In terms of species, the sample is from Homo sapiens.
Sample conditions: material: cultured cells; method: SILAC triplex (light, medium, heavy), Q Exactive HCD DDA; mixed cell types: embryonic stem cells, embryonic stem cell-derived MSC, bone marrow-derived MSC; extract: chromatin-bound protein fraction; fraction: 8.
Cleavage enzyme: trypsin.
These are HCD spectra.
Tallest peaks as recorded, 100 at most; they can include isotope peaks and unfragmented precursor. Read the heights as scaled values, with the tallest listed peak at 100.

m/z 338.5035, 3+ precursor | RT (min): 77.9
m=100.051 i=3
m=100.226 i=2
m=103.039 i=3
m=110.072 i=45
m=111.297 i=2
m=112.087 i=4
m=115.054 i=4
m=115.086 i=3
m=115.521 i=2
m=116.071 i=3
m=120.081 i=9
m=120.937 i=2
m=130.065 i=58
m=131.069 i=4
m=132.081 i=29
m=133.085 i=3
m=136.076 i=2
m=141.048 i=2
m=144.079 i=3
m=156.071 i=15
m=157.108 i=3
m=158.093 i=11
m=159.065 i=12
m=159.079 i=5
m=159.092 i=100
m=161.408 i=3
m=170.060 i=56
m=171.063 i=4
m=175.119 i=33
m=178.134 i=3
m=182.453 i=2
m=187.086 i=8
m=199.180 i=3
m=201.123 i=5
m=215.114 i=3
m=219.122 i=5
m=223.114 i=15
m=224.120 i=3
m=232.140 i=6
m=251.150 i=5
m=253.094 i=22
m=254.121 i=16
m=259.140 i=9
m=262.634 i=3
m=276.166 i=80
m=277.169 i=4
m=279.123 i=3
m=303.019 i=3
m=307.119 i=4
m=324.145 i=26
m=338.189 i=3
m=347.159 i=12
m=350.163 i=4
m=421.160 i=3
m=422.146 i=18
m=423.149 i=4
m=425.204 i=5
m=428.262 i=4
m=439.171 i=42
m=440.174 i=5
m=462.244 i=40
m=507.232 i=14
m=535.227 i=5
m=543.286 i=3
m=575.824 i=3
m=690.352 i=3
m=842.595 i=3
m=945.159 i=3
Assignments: y1 = 175.119, y2 = 276.166, y3 = 462.244, y5 = 690.352, b2 = 324.145, b3 = 439.171, y1-H2O = 157.108, y1-NH3 = 158.093, y2-NH3 = 259.140, y3-NH3²⁺ = 223.114, b3-H2O = 421.160, int HD = 253.094, immonium H = 110.072, immonium R-NH3 = 112.087, immonium W = 159.092, y2 M+1 = 277.169, b3 M+1 = 440.174
Possible sequences:
  WHDIWTR (firm)
Modified residues: none
Formula: C48H64N14O11
Theoretical neutral mass: 1012.4879 Da
Share of listed intensity explained: 54%
Cleavages seen: 5 of 6
Protein: Nuclear envelope integral membrane protein 1 (NEMP1, O14524)
Protein positions: 76-82
Species: Homo sapiens
Residues whose order the peaks leave open: W1-H2